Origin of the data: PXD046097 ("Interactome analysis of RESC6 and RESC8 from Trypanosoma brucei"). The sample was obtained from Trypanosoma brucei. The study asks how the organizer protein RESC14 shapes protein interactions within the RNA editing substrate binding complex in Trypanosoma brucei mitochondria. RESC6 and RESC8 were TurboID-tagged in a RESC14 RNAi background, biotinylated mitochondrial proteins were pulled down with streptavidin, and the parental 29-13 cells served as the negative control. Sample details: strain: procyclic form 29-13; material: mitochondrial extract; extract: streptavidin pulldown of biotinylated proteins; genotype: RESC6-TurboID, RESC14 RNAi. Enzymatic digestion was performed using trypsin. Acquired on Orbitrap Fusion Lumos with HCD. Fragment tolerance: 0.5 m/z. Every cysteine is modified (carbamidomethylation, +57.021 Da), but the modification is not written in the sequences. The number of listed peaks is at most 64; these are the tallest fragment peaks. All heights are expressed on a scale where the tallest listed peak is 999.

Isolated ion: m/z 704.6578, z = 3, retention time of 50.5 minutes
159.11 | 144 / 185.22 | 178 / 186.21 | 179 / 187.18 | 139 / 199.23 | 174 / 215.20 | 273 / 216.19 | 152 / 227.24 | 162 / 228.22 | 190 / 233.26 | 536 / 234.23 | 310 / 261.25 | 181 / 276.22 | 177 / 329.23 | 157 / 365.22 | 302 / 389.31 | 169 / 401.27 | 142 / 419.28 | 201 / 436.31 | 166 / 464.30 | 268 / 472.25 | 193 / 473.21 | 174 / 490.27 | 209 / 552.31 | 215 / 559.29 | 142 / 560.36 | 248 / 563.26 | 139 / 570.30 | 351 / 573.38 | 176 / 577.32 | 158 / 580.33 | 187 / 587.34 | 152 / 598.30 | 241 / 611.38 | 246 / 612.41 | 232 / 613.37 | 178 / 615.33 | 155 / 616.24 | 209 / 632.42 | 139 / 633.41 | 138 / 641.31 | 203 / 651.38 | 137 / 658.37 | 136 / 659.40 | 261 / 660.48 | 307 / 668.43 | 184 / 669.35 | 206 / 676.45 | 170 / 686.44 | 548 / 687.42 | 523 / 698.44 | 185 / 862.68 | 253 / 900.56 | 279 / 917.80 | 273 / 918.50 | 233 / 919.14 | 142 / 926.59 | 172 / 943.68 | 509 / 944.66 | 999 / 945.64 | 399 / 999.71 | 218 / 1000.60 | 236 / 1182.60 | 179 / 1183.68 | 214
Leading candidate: IFQLMCHGEDGNVFTESK, 0.99
PTMs: only the fixed ones | Theoretical neutral mass: 2110.9452 Da | Share of listed intensity explained: 19% | Cleavages seen: 7 of 17 | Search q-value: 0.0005 | Source protein: Uncharacterized protein (Tb04.1H19.1160, Q584C9) | Species: Trypanosoma brucei | Observed mass: 2110.952 Da | Residues whose order the peaks leave open: I1-F2, L4-C6, E9-V13, T15-K18
Labelled peaks:
233.26 → a2
660.48 → y12²⁺
464.30 → y4
862.68 → y15²⁺
611.38 → y5
616.24 → b10²⁺ or b5-NH3
261.25 → b2
1182.60 → y11
926.59 → y16²⁺
389.31 → b3
615.33 → b5-H2O
563.26 → y10²⁺